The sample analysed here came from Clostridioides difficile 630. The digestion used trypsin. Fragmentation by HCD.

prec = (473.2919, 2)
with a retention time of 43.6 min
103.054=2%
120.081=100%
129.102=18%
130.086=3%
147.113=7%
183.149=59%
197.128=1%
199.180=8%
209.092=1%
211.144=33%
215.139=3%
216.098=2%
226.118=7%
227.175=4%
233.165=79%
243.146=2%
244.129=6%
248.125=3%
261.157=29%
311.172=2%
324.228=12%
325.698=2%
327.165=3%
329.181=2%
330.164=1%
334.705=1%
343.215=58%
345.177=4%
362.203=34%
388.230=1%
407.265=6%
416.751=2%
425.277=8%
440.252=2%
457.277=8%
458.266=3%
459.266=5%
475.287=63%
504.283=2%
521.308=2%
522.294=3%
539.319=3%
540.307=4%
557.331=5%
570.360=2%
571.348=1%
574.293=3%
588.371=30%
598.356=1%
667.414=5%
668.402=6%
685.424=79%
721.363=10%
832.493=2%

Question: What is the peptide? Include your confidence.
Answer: {"LFPILTNK": "very strong"}

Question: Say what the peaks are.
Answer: F immonium = 120.081, b6 = 685.424, a2 = 233.165, y4 = 475.287, internal PI-CO = 183.149, y6++ = 343.215, y3 = 362.203, internal PI = 211.144, y5 = 588.371, b2 = 261.157, y1-H2O = 129.102, internal PIL = 324.228, y4-H2O = 457.277, internal PILT = 425.277, internal IL-CO = 199.180, y1 = 147.113, y2-NH3 = 244.129, y6-NH3 = 668.402, b6-H2O = 667.414, y3-NH3 = 345.177, internal IL = 227.175, y1-NH3 = 130.086, internal PILTN = 539.319, internal LT = 215.139, internal LTN-H2O = 311.172, b2-H2O = 243.146, internal TN = 216.098, internal LTN = 329.181, y7 = 832.493, y5-H2O = 570.360, y7++ = 416.751, y6-NH3++ = 334.705, internal LT-H2O = 197.128, y5-NH3 = 571.348

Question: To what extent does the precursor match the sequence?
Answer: Calc. m/z 473.2920, error -0.3 ppm.

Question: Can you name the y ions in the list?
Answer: y1, y3, y4, y5, y6 and y7.